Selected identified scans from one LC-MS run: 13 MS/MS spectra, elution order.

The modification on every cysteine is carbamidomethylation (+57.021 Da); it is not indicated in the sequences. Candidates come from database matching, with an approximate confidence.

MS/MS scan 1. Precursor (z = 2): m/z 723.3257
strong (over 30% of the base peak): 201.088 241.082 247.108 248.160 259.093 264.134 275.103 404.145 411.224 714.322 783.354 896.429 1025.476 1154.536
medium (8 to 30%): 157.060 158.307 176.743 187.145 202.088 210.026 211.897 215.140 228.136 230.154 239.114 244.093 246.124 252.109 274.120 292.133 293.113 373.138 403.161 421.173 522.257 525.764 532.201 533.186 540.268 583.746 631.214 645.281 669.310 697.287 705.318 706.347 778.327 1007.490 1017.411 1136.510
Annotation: 248.160 = y2; 411.224 = y3; 540.268 = y4; 669.310 = y5; 783.354 = y6; 896.429 = y7; 1025.476 = y8; 1154.536 = y9; 292.133 = b2; 421.173 = b3; 230.154 = y2-H2O; 522.257 = y4-H2O; 1136.510 = y9-H2O; 274.120 = b2-H2O; 275.103 = b2-NH3; 403.161 = b3-H2O; 404.145 = b3-NH3; 532.201 = b4-H2O; 533.186 = b4-NH3; 645.281 = b5-H2O; 1017.411 = b8-H2O; 264.134 = a2; 714.322 = prec-H2O^2; 228.136 = internal-IN; 241.082 = internal-EE-H2O; 244.093 = internal-NE; 259.093 = internal-EE; 293.113 = internal-YE; 373.138 = internal-NEE
ID: QYEEINEEYTK
P(correct): 99%
PTMs: none | Formula: C63H92N14O25 | Matched intensity: 68% | Measured neutral mass: 1444.637 Da

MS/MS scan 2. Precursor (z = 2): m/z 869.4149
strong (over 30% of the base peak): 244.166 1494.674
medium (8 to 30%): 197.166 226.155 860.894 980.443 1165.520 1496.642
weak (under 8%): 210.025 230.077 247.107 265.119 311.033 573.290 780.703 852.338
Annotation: 244.166 = y2; 980.443 = y8; 1165.520 = y10; 1496.642 = y13; 573.290 = b5; 1494.674 = b13; 226.155 = y2-H2O; 860.894 = prec-NH3^2; 247.107 = internal-TY-H2O; 265.119 = internal-TY
ID: KITDDGQIDETYDPK
P(correct): 90%
PTMs: none | Formula: C74H116N18O30 | Matched intensity: 83% | Measured neutral mass: 1736.815 Da

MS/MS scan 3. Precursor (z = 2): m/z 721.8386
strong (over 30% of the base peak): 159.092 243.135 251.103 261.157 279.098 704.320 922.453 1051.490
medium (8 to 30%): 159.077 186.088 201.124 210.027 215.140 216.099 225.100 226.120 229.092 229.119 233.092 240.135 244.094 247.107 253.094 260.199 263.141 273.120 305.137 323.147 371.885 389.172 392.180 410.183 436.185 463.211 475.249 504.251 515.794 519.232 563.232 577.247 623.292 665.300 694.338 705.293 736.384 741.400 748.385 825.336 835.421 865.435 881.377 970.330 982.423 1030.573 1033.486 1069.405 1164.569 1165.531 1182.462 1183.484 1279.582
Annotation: 261.157 = y2; 475.249 = y4; 748.385 = y7; 835.421 = y8; 922.453 = y9; 1051.490 = y10; 1164.569 = y11; 1279.582 = y12; 279.098 = b2; 392.180 = b3; 1033.486 = y10-H2O; 251.103 = a2
ID: YDLESSSSVDVNK
P(correct): 99%
PTMs: none | Formula: C60H95N15O26 | Matched intensity: 37% | Measured neutral mass: 1441.663 Da

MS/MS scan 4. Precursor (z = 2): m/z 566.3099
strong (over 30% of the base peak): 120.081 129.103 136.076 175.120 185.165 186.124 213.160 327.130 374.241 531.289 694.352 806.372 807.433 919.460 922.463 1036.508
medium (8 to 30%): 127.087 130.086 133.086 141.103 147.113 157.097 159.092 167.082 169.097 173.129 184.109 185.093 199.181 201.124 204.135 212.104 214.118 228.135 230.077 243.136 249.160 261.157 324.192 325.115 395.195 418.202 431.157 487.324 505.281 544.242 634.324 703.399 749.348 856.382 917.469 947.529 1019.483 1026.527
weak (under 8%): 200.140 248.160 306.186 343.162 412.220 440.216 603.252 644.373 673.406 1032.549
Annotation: 147.113 = y1; 204.135 = y2; 374.241 = y4; 505.281 = y5; 634.324 = y6; 749.348 = y7; 806.372 = y8; 919.460 = y9; 1032.549 = y10; 213.160 = b2; 129.103 = y1-H2O; 130.086 = y1-NH3; 186.124 = y2-H2O; 185.165 = a2; 228.135 = internal-GLG
ID: VLIGDEMGLGK
P(correct): 99%
PTMs: none | Formula: C49H86N12O16S | Matched intensity: 36% | Measured neutral mass: 1130.605 Da

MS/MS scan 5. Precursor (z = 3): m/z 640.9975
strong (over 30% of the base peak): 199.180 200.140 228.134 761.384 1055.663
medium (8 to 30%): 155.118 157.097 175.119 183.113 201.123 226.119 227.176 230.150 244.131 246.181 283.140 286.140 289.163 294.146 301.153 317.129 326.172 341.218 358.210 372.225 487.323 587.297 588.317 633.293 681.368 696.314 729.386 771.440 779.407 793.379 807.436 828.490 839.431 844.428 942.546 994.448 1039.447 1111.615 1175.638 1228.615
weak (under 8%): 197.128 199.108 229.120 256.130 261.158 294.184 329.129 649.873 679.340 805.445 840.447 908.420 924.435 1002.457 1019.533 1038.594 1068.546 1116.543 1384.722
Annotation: 294.146 = y2; 1019.533 = y8; 1175.638 = y10; 588.317 = y10^2; 681.368 = y12^2; 761.384 = y13^2; 839.431 = y15^2; 244.131 = b3; 301.153 = b4; 230.150 = y2-CH4SO; 729.386 = y13-CH4SO^2; 807.436 = y15-CH4SO^2; 226.119 = b3-H2O; 283.140 = b4-H2O
ID: SGVGVCSVGVMRPDLIM[+15.9949]K
P(correct): 90%
PTMs: oxidation on M17 | Formula: C80H141N23O25S3 | Matched intensity: 26% | Measured neutral mass: 1919.971 Da

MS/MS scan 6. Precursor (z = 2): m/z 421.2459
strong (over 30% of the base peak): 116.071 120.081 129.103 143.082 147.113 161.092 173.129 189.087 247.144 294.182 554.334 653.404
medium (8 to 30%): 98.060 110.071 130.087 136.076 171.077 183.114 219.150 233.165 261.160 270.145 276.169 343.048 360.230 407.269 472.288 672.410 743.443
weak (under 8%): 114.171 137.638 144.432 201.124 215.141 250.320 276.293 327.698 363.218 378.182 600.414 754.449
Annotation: 147.113 = y1; 294.182 = y2; 407.269 = y3; 554.334 = y4; 653.404 = y5; 754.449 = y6; 189.087 = b2; 129.103 = y1-H2O; 130.087 = y1-NH3; 276.169 = y2-H2O; 171.077 = b2-H2O; 270.145 = b3-H2O; 161.092 = a2; 173.129 = internal-TV-CO; 183.114 = internal-TV-H2O; 201.124 = internal-TV; 219.150 = internal-VF-CO; 233.165 = internal-FL-CO; 247.144 = internal-VF; 261.160 = internal-FL; 360.230 = internal-VFL; 120.081 = imm F
ID: STVFLFK
P(correct): 99%
PTMs: none | Formula: C42H64N8O10 | Matched intensity: 73% | Measured neutral mass: 840.477 Da

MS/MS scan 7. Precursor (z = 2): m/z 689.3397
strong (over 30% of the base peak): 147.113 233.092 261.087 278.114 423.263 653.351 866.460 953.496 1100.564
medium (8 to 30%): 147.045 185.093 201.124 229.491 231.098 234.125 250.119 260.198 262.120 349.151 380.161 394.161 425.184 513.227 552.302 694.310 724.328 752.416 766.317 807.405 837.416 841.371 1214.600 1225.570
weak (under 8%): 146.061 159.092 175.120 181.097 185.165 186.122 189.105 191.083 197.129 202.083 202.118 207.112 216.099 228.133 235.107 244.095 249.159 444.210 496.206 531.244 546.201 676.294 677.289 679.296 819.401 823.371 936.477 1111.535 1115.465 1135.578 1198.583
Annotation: 147.113 = y1; 260.198 = y2; 423.263 = y3; 552.302 = y4; 653.351 = y5; 752.416 = y6; 866.460 = y7; 953.496 = y8; 1100.564 = y9; 1214.600 = y10; 278.114 = b2; 425.184 = b3; 936.477 = y8-NH3; 261.087 = b2-NH3; 250.119 = a2; 201.124 = internal-VT; 202.083 = internal-SN; 207.112 = internal-FS-CO; 231.098 = internal-TE; 234.125 = internal-NF-CO; 235.107 = internal-FS; 262.120 = internal-NF; 349.151 = internal-NFS; 394.161 = internal-TEY; 444.210 = internal-NVTE
ID: YNFSNVTEYIK
P(correct): 99%
PTMs: none | Formula: C64H92N14O20 | Matched intensity: 64% | Measured neutral mass: 1376.665 Da

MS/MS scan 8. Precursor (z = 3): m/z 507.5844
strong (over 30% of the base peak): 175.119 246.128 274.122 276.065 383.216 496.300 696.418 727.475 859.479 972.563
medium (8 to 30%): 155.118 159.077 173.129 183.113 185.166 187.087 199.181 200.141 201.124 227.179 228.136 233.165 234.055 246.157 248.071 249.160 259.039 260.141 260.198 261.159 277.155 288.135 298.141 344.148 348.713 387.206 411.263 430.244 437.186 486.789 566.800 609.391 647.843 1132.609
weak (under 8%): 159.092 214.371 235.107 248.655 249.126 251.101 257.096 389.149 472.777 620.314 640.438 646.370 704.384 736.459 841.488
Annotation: 175.119 = y1; 246.157 = y2; 383.216 = y3; 496.300 = y4; 248.655 = y4^2; 609.391 = y5; 696.418 = y6; 348.713 = y6^2; 859.479 = y7; 430.244 = y7^2; 972.563 = y8; 486.789 = y8^2; 1132.609 = y9; 566.800 = y9^2; 276.065 = b2; 389.149 = b3; 248.071 = a2; 173.129 = internal-SL-CO; 183.113 = internal-SL-H2O; 201.124 = internal-SL; 246.128 = internal-CI-CO; 249.160 = internal-LY-CO; 251.101 = internal-YS; 274.122 = internal-CI; 277.155 = internal-LY; 387.206 = internal-ICL; 437.186 = internal-CLY
ID: DCICLYSLIHAR
P(correct): 99%
PTMs: only the fixed ones | Formula: C65H105N19O19S2 | Matched intensity: 69% | Measured neutral mass: 1519.731 Da

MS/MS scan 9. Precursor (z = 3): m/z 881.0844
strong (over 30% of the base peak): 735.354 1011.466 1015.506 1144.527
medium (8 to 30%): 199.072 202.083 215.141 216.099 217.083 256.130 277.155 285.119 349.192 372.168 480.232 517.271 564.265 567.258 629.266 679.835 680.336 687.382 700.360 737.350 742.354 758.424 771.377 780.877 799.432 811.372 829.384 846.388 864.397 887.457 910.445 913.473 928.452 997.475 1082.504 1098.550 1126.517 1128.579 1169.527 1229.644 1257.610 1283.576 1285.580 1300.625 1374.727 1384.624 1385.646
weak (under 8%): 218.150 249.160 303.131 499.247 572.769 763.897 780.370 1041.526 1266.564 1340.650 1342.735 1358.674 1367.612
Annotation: 218.150 = y2; 349.192 = y3; 480.232 = y4; 567.258 = y5; 735.354 = y7; 864.397 = y8; 1011.466 = y9; 1082.504 = y10; 1169.527 = y11; 1283.576 = y12; 1384.624 = y13; 372.168 = b3; 629.266 = b5; 742.354 = b6; 829.384 = b7; 928.452 = b8; 1144.527 = b10; 572.769 = b10^2; 1257.610 = b11; 1358.674 = b12; 679.835 = b12^2; 780.370 = b14^2; 846.388 = y8-H2O; 1266.564 = y12-NH3; 1367.612 = y13-NH3; 811.372 = b7-H2O; 910.445 = b8-H2O; 997.475 = b9-H2O; 499.247 = b9-H2O^2; 1126.517 = b10-H2O; 1340.650 = b12-H2O; 199.072 = internal-SE-H2O; 202.083 = internal-NS; 215.141 = internal-IT; 216.099 = internal-TN; 217.083 = internal-SE; 256.130 = internal-PAS; 285.119 = internal-TNS-H2O; 303.131 = internal-TNS; 680.336 = b12^2+i; 780.877 = b14^2+i
ID: AYHEQLSVSEITNSAFEPASMMAK
P(correct): 99%
PTMs: none | Formula: C114H177N29O39S2 | Matched intensity: 70% | Measured neutral mass: 2640.231 Da

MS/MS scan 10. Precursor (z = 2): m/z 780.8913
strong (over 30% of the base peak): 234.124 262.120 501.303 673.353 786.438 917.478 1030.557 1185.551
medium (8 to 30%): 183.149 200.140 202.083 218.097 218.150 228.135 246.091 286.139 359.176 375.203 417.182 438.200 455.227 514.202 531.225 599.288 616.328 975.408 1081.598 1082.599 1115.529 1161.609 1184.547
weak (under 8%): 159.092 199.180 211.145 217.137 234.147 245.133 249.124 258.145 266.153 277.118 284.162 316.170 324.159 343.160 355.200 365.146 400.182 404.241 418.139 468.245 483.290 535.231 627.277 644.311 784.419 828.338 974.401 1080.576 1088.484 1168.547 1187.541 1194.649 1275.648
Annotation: 218.150 = y2; 501.303 = y5; 616.328 = y6; 673.353 = y7; 786.438 = y8; 917.478 = y9; 1030.557 = y10; 1161.609 = y11; 1275.648 = y12; 286.139 = b3; 400.182 = b4; 531.225 = b5; 644.311 = b6; 200.140 = y2-H2O; 483.290 = y5-H2O; 514.202 = b5-NH3; 627.277 = b6-NH3; 258.145 = a3; 217.137 = internal-ML-CO; 218.097 = internal-NM-CO; 228.135 = internal-IN; 245.133 = internal-ML; 246.091 = internal-NM; 266.153 = internal-PSV-H2O; 284.162 = internal-PSV; 343.160 = internal-DIN; 355.200 = internal-PSVA; 359.176 = internal-INM; 417.182 = internal-MLGD
ID: GDINMLMLGDPSVAK
P(correct): 99%
PTMs: none | Formula: C66H113N17O22S2 | Matched intensity: 57% | Measured neutral mass: 1559.768 Da

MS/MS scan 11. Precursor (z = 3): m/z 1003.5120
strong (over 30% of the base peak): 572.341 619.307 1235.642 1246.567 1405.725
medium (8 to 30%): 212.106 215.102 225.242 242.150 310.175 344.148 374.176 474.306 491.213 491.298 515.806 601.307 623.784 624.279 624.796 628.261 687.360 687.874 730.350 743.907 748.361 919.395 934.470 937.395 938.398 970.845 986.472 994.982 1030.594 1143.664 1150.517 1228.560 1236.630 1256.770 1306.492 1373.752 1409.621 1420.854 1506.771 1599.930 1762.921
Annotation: 310.175 = y2; 619.307 = y5; 748.361 = y6; 1246.567 = y11; 623.784 = y11^2; 1409.621 = y12; 215.102 = b2; 344.148 = b3; 1373.752 = b13; 687.360 = b13^2; 743.907 = b14^2; 1599.930 = b15; 601.307 = y5-H2O; 730.350 = y6-H2O; 1228.560 = y11-H2O; 1235.642 = b23-NH3^2; 491.298 = internal-PPPAK; 628.261 = internal-PNGTEE; 624.279 = y11^2+i
ID: DVEPPPAKPLSLELLYPNGTEEPPDYK
P(correct): 90%
PTMs: none | Formula: C138H210N30O45 | Matched intensity: 52% | Measured neutral mass: 3007.514 Da

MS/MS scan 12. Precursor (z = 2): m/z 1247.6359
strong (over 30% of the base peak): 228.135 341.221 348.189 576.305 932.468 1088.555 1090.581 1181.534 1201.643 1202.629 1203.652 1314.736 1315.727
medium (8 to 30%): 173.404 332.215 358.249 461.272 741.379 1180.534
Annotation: 348.189 = y3; 461.272 = y4; 576.305 = y5; 932.468 = y8; 1088.555 = y10; 1201.643 = y11; 1314.736 = y12; 228.135 = b2; 341.221 = b3; 1180.534 = b10; 1181.534 = b10+i
ID: INLCSSYDNLIIGVENLDINSK
P(correct): 90%
PTMs: only the fixed ones | Formula: C107H176N28O38S | Matched intensity: 66% | Measured neutral mass: 2493.257 Da

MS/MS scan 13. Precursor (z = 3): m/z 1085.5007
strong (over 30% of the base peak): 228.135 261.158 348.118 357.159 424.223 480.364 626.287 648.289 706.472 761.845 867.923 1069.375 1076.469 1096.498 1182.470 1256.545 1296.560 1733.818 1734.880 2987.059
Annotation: 261.158 = y2; 424.223 = y3; 626.287 = y5; 1096.498 = y9; 1256.545 = y10; 1069.375 = b9; 1182.470 = b10; 648.289 = b11^2; 761.845 = b13^2; 228.135 = internal-NI
ID: ETHNNDEDNIINIYSLLCLNNEAMYNK
P(correct): 90%
PTMs: only the fixed ones | Formula: C137H212N38O50S2 | Matched intensity: 55% | Measured neutral mass: 3253.480 Da

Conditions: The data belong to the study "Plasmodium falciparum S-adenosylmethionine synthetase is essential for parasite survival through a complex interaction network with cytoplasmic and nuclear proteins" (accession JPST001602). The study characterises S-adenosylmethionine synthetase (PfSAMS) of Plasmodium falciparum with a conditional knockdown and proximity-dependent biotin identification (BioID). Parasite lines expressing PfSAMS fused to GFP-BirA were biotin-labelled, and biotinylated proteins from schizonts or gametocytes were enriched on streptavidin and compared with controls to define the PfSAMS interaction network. The sample: organism: Plasmodium falciparum; strain: NF54; extract: streptavidin pull-down of biotinylated proteins; method: nanoLC-MS/MS Orbitrap Exploris 480 DDA positive mode. Proteins were cut into peptides with trypsin. Fragmentation | HCD.